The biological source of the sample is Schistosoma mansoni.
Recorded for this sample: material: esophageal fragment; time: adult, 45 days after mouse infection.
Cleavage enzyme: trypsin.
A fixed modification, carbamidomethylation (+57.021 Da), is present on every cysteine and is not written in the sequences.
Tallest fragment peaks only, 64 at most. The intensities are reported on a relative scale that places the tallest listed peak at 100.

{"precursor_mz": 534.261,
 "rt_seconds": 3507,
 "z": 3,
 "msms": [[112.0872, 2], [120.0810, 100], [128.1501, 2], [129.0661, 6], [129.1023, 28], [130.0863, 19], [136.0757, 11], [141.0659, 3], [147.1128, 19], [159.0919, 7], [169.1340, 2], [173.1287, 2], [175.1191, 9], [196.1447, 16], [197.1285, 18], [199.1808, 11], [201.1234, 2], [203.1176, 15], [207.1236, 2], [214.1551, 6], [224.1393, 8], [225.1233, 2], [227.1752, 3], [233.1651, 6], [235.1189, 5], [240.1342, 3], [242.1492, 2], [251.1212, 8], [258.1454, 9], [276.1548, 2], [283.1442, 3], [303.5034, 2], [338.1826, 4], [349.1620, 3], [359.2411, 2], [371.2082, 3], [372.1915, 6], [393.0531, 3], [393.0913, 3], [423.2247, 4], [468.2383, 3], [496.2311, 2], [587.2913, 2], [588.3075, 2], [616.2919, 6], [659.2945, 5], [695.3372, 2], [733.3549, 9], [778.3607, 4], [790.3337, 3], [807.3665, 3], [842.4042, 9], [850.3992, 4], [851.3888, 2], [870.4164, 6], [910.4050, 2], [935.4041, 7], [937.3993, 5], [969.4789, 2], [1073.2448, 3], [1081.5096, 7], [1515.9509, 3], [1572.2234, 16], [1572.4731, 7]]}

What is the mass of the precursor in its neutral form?
1599.761 Da, found by subtracting 1.00728 from the m/z and multiplying the difference by 3.

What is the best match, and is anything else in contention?
QLFMGGPHFYFEK [99%]

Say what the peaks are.
| m/z | ion |
|---|---|
| 120.0810 | immonium F |
| 129.1023 | y1-H2O+ |
| 130.0863 | y1-NH3+ |
| 136.0757 | immonium Y |
| 147.1128 | y1+ |
| 207.1236 | int(PH-CO) |
| 214.1551 | a2+ |
| 224.1393 | b2-H2O+ |
| 225.1233 | b2-NH3+ |
| 235.1189 | int(PH) |
| 242.1492 | b2+ |
| 258.1454 | y2-H2O+ |
| 276.1548 | y2+ |
| 349.1620 | int(GGPH) |
| 371.2082 | b3-H2O+ |
| 372.1915 | b3-NH3+ |
| 423.2247 | y3+ |
| 616.2919 | b6-H2O+ |
| 733.3549 | y5+ |
| 850.3992 | b8-H2O+ |
| 851.3888 | b8-NH3+ |
| 870.4164 | y6+ |
| 1081.5096 | y9+ |

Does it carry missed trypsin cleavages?
No, none.

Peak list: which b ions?
b2.

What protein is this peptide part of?
Integrin (A0A5K4F4I2), residues 194 to 206; it is shared, with other genes numbering 1.